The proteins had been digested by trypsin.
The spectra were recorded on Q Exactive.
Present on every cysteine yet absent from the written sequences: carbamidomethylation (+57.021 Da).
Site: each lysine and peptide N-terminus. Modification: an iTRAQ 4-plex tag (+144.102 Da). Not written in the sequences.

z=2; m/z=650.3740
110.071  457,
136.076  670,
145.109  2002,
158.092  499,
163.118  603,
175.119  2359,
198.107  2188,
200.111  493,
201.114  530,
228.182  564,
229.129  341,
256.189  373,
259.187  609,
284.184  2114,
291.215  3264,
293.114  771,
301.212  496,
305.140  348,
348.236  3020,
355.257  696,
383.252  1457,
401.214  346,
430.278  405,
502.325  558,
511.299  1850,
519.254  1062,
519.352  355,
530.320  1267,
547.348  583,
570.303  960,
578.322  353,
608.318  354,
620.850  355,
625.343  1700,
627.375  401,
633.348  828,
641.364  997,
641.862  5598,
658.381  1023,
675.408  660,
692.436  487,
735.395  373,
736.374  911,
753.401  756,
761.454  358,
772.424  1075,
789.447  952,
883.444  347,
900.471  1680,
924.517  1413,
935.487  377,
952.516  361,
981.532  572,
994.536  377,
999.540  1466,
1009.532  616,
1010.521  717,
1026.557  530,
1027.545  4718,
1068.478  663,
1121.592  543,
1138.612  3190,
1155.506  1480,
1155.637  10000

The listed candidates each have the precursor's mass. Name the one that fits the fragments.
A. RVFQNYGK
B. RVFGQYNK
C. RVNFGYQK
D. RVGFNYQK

Candidate A: RVFQNYGK. Matches among the b and y ions: 13 for A, 7 for B, 5 for C and 5 for D.

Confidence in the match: 99%
Labelled peaks: 136.076: Y immonium, 145.109: intact tag, 291.215: y1, 301.212: b1, 348.236: y2, 383.252: b2-NH3, 511.299: y3, 519.352: a3, 530.320: b3-NH3, 547.348: b3, 608.318: y4-NH3, 625.343: y4, 641.364: precursor-H2O++, 641.862: precursor-NH3++, 658.381: b4-NH3, 675.408: b4, 736.374: y5-NH3, 753.401: y5, 761.454: a5, 772.424: b5-NH3, 789.447: b5, 883.444: y6-NH3, 900.471: y6, 924.517: a6, 935.487: b6-NH3, 952.516: b6, 999.540: y7, 1009.532: b7